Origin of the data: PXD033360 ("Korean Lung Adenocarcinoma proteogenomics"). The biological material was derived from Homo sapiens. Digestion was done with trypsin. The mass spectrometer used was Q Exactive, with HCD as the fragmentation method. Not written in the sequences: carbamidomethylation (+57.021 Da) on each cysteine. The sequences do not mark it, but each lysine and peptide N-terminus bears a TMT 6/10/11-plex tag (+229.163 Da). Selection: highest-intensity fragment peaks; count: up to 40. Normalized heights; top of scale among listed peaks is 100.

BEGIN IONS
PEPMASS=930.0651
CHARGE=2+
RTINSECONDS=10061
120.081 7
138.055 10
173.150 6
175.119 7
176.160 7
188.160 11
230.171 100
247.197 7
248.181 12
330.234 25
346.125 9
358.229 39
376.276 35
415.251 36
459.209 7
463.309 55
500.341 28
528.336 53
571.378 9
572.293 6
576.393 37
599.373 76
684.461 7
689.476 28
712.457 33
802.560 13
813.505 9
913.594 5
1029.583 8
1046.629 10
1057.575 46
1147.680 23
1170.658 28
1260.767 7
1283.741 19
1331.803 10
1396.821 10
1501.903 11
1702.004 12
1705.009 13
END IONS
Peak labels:
376.276	y1+
463.309	y2+
576.393	y3+
689.476	y4+
802.560	y5+
1046.629	y7+
1147.680	y8+
1260.767	y9+
1331.803	y10+
1501.903	y12+
358.229	b1+
415.251	b2+
528.336	b3+
599.373	b4+
712.457	b5+
813.505	b6+
1057.575	b8+
1170.658	b9+
1283.741	b10+
1396.821	b11+
913.594	y6-H2O+
330.234	a1+
500.341	a3+
571.378	a4+
684.461	a5+
1029.583	a8+
346.125	int(TDE)
459.209	int(ITDE)
230.171	cleaved tag
Putative peptide: QGLAITDEILLSK [very strong]
PTMs: only the fixed ones; Formula: C78[13C]8H149N17[15N]2O25; Monoisotopic mass: 1858.1181 Da; Error: -1.3 ppm; Matched intensity: 89%; Protein match: Poly(A) polymerase alpha (PAPOLA, P51003); Organism: Homo sapiens; Observed mass: 1858.116 Da